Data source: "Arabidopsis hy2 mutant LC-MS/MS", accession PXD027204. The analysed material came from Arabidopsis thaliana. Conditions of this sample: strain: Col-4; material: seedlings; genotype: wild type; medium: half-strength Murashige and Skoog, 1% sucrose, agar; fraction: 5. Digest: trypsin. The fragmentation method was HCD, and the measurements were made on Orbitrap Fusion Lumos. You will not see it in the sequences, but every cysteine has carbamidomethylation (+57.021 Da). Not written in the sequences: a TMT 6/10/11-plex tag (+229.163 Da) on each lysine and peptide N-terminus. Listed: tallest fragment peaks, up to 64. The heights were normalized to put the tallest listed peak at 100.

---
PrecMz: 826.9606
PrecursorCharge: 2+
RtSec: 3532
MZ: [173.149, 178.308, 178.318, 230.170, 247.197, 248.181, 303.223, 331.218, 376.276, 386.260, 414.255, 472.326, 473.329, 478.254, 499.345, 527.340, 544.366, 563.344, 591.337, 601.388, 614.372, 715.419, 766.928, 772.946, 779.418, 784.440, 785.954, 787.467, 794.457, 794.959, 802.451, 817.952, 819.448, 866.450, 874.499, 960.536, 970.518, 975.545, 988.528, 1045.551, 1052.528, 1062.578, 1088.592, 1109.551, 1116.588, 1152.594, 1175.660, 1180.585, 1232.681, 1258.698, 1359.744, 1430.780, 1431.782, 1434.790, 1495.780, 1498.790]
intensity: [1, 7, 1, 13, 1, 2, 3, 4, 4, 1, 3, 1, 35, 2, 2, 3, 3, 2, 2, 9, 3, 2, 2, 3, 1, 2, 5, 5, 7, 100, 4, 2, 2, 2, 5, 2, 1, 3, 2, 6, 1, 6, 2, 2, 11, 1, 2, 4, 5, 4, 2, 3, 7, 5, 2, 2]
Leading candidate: TM(+15.99)ISTSWGAPK
Probability: 99%
Monoisotopic mass: 1651.9009 Da
Mass error: +3.5 ppm
Explained intensity: 78%
Measured neutral mass: 1651.907 Da
Residues whose order the peaks leave open: none
Fragment annotation: 376.276 = y1, 473.329 = y2, 544.366 = y3, 601.388 = y4, 787.467 = y5, 874.499 = y6, 975.545 = y7, 1062.578 = y8, 1175.660 = y9, 331.218 = b1, 478.254 = b2, 591.337 = b3, 779.418 = b5, 866.450 = b6, 1052.528 = b7, 1109.551 = b8, 1180.585 = b9, 527.340 = y3-NH3, 1045.551 = y8-NH3, 1258.698 = y10-CH4SO, 414.255 = b2-CH4SO, 614.372 = b4-CH4SO, 715.419 = b5-CH4SO, 802.451 = b6-CH4SO, 988.528 = b7-CH4SO, 1116.588 = b9-CH4SO, 303.223 = a1, 563.344 = a3, 1152.594 = a9, 794.959 = parent-CH4SO++, 817.952 = parent-H2O++, 230.170 = intact tag